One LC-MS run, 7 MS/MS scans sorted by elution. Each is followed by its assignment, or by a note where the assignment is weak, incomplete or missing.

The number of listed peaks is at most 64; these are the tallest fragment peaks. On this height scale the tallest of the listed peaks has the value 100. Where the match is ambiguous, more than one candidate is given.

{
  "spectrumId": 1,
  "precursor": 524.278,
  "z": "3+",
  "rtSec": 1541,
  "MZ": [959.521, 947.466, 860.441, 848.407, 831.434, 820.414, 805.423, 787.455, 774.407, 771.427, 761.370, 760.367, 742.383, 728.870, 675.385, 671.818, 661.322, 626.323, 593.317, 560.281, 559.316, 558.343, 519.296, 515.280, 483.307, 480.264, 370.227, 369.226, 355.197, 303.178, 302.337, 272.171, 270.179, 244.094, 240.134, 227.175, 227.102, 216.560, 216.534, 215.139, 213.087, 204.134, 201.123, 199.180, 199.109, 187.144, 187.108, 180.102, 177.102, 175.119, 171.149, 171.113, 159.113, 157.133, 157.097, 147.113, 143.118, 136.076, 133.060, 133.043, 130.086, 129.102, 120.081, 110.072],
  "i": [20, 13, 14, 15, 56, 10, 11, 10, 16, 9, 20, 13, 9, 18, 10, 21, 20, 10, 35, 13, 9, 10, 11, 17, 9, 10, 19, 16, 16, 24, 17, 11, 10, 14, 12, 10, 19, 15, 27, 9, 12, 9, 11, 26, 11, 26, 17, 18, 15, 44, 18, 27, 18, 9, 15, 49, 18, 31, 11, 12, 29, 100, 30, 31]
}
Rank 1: LGVDPEKGLTQEQR as its M+1 isotope
Confidence: 0.99
Formula: C66H112N20O24
Residues whose order the peaks leave open: P5-E6, Q11-E12
Assignments:
* 143.12 = a2
* 171.11 = b2
* 175.12 = y1
* 270.18 = b3
* 303.18 = y2
* 355.20 = internal PEK
* 480.26 = y8^2+
* 560.28 = y4
* 593.32 = y10^2+
* 661.32 = y5
* 728.87 = y13^2+
* 774.41 = y6
* 831.43 = y7
* 959.52 = y8

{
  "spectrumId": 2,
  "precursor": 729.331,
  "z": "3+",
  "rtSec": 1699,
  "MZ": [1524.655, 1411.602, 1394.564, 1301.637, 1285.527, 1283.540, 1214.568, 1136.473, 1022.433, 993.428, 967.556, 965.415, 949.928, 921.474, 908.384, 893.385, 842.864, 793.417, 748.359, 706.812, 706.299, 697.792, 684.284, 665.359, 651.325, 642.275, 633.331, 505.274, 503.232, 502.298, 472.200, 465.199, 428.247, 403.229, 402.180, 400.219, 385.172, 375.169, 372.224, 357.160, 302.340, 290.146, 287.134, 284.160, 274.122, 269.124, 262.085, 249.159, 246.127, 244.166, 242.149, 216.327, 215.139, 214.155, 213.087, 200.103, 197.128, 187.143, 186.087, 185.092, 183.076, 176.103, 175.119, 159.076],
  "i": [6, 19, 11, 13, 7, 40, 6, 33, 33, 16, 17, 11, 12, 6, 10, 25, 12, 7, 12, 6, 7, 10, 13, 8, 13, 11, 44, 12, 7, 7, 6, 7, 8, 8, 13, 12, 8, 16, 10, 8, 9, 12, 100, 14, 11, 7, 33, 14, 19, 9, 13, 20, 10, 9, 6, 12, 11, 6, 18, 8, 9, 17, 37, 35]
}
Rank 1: TGQITC(cam)IQFNGGC(cam)DGASKDR as its M+1 isotope
Confidence: 0.99
Formula: C87H141N29O33S2
Organism: Giardia duodenalis
Residues whose order the peaks leave open: T1-G2, C6-I7, G15-A16, S17-K18
Assignments:
* 159.08 = b2
* 175.12 = y1
* 186.09 = internal GQ
* 187.14 = internal IT-28
* 197.13 = internal IT-18
* 214.16 = internal QI-28
* 215.14 = internal IT
* 242.15 = internal QI
* 246.13 = internal C(cam)I-28
* 262.09 = internal TC(cam)
* 269.12 = b3-18
* 274.12 = internal C(cam)I
* 287.13 = b3
* 290.15 = y2
* 357.16 = internal ITC(cam)-18
* 372.22 = a4
* 375.17 = internal ITC(cam)
* 400.22 = b4
* 402.18 = internal C(cam)IQ
* 503.23 = internal QITC(cam)
* 505.27 = y4
* 633.33 = y6
* 642.28 = y12^2+
* 697.79 = y13-17^2+
* 706.30 = y13^2+
* 748.36 = y7
* 842.86 = y15^2+
* 893.39 = y16^2+
* 908.38 = y8
* 949.93 = y17^2+
* 965.42 = y9
* 1022.43 = y10
* 1136.47 = y11
* 1283.54 = y12
* 1394.56 = y13-17
* 1411.60 = y13

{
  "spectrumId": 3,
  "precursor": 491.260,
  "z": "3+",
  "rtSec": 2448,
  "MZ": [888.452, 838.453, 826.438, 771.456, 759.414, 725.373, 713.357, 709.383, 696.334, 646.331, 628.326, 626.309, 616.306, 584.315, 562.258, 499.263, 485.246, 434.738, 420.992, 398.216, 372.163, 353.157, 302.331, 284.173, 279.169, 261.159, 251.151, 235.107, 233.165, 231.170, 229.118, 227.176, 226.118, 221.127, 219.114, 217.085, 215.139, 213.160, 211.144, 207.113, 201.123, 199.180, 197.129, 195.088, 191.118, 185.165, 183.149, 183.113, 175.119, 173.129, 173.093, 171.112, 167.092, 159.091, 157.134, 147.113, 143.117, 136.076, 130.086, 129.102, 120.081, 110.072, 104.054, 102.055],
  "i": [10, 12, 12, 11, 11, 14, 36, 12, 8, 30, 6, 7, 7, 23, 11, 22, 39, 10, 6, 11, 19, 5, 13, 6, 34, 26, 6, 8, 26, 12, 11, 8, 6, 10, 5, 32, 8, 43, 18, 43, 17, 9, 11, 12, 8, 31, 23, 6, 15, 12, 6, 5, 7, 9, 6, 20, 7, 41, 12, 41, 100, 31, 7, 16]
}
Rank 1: (carb)-RGDIVEIFTGGHK
Confidence: 0.70
Assignments:
* 102.06 = E immonium
* 110.07 = H immonium
* 120.08 = F immonium
* 129.10 = y1-18
* 130.09 = y1-17
* 147.11 = y1
* 284.17 = y2
* 353.16 = internal TGGH
* 372.16 = b3
* 398.22 = y4
* 485.25 = b4
* 499.26 = y5
* 584.32 = b5
* 628.33 = y6-18
* 646.33 = y6
* 696.33 = b6-17
* 713.36 = b6
* 759.41 = y7
* 826.44 = b7
* 888.45 = y8

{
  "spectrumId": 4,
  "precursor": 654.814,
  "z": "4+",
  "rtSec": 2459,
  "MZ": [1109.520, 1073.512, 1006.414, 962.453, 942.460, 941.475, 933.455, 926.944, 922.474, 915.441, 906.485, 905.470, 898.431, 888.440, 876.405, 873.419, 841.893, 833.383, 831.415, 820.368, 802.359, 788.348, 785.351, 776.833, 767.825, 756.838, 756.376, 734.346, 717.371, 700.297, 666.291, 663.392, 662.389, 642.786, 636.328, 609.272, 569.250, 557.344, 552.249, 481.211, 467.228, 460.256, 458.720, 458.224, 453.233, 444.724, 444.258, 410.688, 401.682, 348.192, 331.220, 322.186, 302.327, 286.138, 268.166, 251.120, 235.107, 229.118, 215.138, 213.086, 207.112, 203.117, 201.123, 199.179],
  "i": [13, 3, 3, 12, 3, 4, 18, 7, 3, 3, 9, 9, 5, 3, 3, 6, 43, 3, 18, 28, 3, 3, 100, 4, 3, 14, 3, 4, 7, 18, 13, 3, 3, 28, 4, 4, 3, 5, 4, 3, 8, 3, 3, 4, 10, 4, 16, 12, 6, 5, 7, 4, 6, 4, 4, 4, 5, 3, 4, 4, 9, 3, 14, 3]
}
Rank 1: GQHSAAGGPGLLGIDFNSMSEEERR as its M+1 isotope
Confidence: 0.99
Formula: C108H171N35O39S
Residues whose order the peaks leave open: G1-A5, N17-E22
Assignments:
* 201.12 = internal ID-28
* 229.12 = internal ID
* 268.17 = internal PGL
* 286.14 = internal GID
* 331.22 = y2
* 401.68 = b10-18^2+
* 410.69 = b10^2+
* 458.22 = b11-18^2+
* 458.72 = b11-17^2+
* 460.26 = y3
* 467.23 = b11^2+
* 481.21 = b5
* 552.25 = b6
* 569.25 = y9^2+
* 609.27 = b7
* 642.79 = y10^2+
* 666.29 = b8
* 700.30 = y11^2+
* 756.84 = y12^2+
* 776.83 = y13-17^2+
* 785.35 = y13^2+
* 788.35 = y6-17
* 802.36 = b10-18
* 820.37 = b10
* 833.38 = y14-17^2+
* 841.89 = y14^2+
* 898.43 = y15^2+
* 915.44 = b11-18
* 926.94 = y16^2+
* 933.46 = b11
* 1006.41 = y8-17

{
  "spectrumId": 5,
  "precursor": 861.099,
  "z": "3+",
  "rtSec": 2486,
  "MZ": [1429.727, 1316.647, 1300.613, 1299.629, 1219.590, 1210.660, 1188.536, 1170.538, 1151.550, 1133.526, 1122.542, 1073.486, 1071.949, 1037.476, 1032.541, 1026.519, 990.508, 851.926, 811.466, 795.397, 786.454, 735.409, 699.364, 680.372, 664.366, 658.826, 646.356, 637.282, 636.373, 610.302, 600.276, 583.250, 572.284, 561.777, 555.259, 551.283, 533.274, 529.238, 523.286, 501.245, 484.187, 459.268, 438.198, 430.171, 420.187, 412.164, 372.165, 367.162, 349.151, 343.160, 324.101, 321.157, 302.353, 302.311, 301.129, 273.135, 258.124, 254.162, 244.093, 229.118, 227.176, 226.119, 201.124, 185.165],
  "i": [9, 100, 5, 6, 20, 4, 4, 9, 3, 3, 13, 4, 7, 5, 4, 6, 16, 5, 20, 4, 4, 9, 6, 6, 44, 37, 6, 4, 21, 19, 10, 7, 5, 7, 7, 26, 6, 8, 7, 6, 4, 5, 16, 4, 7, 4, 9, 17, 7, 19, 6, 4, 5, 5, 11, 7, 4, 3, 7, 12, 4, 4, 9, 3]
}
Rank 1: VENWAPGPDALLPPPTEDQYNKK as its M+2 isotope
Confidence: 0.99
Formula: C117H175N29O37
Organism: Giardia duodenalis
Residues whose order the peaks leave open: V1-E2, P6-A10, P15-E17, Q19-K23
Assignments:
* 201.12 = a2
* 226.12 = internal APG
* 227.18 = internal LL
* 229.12 = b2
* 244.09 = internal EN
* 258.12 = internal WA
* 273.14 = internal NW-28
* 301.13 = internal NW
* 343.16 = b3
* 367.16 = internal PGPD
* 372.17 = internal NWA
* 412.16 = internal ENW-18
* 430.17 = internal ENW
* 438.20 = internal PGPDA
* 501.25 = a4
* 529.24 = b4
* 551.28 = internal PGPDAL
* 561.78 = y9^2+
* 572.28 = a5
* 583.25 = b5-17
* 600.28 = b5
* 610.30 = y10^2+
* 637.28 = internal PPPTED
* 658.83 = y11^2+
* 680.37 = y5
* 795.40 = y6
* 990.51 = y18^2+
* 1037.48 = b10
* 1122.54 = y9
* 1133.53 = b11-17
* 1219.59 = y10
* 1299.63 = y11-17
* 1316.65 = y11
* 1429.73 = y12

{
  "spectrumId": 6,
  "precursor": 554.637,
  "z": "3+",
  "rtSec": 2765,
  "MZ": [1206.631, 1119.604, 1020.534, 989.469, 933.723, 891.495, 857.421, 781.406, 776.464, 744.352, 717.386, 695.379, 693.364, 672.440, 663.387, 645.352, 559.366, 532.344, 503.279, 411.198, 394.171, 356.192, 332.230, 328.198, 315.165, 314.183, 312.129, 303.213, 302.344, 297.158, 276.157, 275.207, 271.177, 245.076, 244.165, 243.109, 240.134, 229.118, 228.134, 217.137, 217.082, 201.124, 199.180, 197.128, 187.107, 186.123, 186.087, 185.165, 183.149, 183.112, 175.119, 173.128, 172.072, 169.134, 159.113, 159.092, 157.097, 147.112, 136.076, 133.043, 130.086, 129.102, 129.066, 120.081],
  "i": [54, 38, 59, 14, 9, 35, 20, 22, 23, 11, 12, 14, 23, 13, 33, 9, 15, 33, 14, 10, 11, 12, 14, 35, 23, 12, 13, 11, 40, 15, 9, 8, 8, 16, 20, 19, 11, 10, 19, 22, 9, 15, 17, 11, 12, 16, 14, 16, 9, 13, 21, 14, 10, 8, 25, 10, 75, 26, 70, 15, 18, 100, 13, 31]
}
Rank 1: VGAGGLSVEDLMSLGKK as its M+1 isotope
Confidence: 0.99
Formula: C71H125N19O24S
Residues whose order the peaks leave open: G4-L6, S13-L14
Assignments:
* 129.07 = internal GA
* 129.10 = a2
* 130.09 = y1-17
* 147.11 = y1
* 157.10 = b2
* 159.11 = internal SV-28
* 173.13 = internal LS-28
* 183.11 = internal LS-18
* 186.09 = internal GAG
* 186.12 = internal GK
* 187.11 = internal SV
* 201.12 = internal LS
* 217.08 = internal ED-28
* 228.13 = b3
* 229.12 = internal VE
* 243.11 = internal GAGG
* 245.08 = internal ED
* 275.21 = y2
* 315.17 = internal GGLS
* 332.23 = y3
* 532.34 = y5
* 663.39 = y6
* 717.39 = y14^2+
* 776.46 = y7
* 781.41 = y16^2+
* 891.50 = y8
* 1020.53 = y9
* 1119.60 = y10
* 1206.63 = y11

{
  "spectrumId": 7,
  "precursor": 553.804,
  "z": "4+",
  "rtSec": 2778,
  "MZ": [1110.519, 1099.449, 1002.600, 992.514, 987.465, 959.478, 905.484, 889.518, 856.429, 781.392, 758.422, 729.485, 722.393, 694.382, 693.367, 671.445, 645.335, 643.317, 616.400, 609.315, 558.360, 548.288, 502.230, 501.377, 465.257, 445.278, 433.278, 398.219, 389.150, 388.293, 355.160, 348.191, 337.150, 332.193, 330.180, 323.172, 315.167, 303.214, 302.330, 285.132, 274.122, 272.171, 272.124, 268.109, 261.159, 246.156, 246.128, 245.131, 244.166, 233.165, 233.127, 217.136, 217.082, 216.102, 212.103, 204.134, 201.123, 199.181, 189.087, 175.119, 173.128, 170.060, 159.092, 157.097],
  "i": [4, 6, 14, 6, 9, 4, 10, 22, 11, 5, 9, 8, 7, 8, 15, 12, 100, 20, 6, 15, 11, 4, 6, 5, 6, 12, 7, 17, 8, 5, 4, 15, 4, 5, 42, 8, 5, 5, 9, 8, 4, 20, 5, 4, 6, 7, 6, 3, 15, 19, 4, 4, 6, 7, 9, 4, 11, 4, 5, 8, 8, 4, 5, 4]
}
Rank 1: IFHPNISEDGVIC(cam)LDILKK as its M+1 isotope
Confidence: 0.99
Formula: C100H163N25O29S
Organism: Giardia duodenalis
Residues whose order the peaks leave open: I1-F2, P4-N5, S7-G10, L17-K19
Assignments:
* 233.17 = a2
* 261.16 = b2
* 272.12 = internal DGV
* 315.17 = internal NIS
* 388.29 = y3
* 389.15 = internal C(cam)LD
* 398.22 = b3
* 501.38 = y4
* 502.23 = internal IC(cam)LD
* 609.32 = b5
* 616.40 = y5
* 693.37 = y12-17^2+
* 722.39 = b6
* 729.49 = y6
* 889.52 = y7
* 1002.60 = y8
* 1110.52 = b10

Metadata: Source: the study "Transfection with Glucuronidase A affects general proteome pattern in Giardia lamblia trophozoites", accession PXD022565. Taxon: Giardia duodenalis assemblage B. Trophozoite pellets lysed in 8 M urea, reduced, alkylated, acetone precipitated, trypsin digested; 500 ng injected in triplicate on EASY-nLC 1000 C18 60 min gradient, Q Exactive HF, top-15 data-dependent acquisition. Experimental condition: strain: WBC6; material: trophozoites; genotype: wild type (untransfected); medium: modified TYI-S-33. Digestion protease: trypsin. Recorded with HCD fragmentation (instrument: Q Exactive HF).